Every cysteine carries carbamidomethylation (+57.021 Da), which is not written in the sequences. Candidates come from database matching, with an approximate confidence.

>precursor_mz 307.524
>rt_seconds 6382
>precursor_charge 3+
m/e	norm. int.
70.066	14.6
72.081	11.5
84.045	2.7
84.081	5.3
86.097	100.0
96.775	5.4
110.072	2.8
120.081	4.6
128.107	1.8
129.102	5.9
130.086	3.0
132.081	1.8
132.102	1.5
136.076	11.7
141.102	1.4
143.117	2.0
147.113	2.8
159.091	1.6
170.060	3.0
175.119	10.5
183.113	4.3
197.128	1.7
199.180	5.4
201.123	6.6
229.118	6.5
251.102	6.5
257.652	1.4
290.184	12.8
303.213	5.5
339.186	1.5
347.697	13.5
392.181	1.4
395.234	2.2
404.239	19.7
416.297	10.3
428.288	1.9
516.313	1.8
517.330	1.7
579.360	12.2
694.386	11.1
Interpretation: LLDYLKR
Chance of being right: 99%
PTMs: none
Molecular formula: C43H73N11O11
Matched intensity: 73%
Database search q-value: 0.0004
Residues whose order the peaks leave open: none
Peaks accounted for: imm K-NH3 (84.081), imm L/I (86.097), imm Y (136.076), y1 (175.119), a2 (199.180), int. LD-CO (201.123), int. LD (229.118), y4²⁺ (290.184), y2 (303.213), y5-NH3²⁺ (339.186), y5²⁺ (347.697), int. LDY (392.181), y6-H2O²⁺ (395.234), y6²⁺ (404.239), y3 (416.297), y4 (579.360), y5 (694.386)

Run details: The sample: organism: Synechococcus; treatment: cyanophage infection. Digested with trypsin. Tandem mass spectra were obtained on Q Exactive by means of HCD fragmentation.